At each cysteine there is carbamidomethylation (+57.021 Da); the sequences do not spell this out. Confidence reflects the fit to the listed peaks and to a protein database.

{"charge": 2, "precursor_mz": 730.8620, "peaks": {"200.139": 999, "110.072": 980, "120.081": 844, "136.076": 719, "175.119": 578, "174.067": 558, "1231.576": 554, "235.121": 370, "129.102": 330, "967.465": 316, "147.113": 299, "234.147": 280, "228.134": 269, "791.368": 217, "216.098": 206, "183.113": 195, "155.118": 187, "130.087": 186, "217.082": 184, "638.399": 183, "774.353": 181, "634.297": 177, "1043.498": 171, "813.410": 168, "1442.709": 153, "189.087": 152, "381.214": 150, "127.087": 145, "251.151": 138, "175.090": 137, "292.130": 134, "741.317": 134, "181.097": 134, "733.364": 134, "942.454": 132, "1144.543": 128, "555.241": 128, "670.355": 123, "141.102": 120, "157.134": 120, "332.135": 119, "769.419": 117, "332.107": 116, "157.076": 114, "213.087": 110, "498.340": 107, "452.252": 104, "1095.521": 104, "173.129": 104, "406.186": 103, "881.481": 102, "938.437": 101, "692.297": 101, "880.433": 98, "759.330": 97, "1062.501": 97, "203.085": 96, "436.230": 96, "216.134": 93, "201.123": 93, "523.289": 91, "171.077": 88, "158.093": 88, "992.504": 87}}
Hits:
  HPDENVVFAAFSK, probability 99%
Theoretical neutral mass: 1459.7096 Da
Backbone bonds with an ion: 8 of 12
Residues whose order the peaks leave open: H1-P2, D3-V6
Peak identities: 110.072 imm H; 120.081 imm F; 235.121 b2; 129.102 y1-H2O; 147.113 y1; 234.147 y2; 791.368 b7; 130.087 y1-NH3; 774.353 b7-NH3; 381.214 y3; 555.241 int. PDENV; 670.355 y6; 332.135 b3-H2O; 769.419 y7; 452.252 y4; 938.437 b8; 692.297 b6; 1062.501 b10-H2O; 216.134 y2-H2O; 523.289 y5

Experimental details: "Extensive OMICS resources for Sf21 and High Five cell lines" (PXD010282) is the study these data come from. Species listed for the study: Spodoptera frugiperda and Trichoplusia ni. Digestion enzyme: trypsin. Where isotope peaks gave a fragment's charge, it was converted to its singly charged m/z.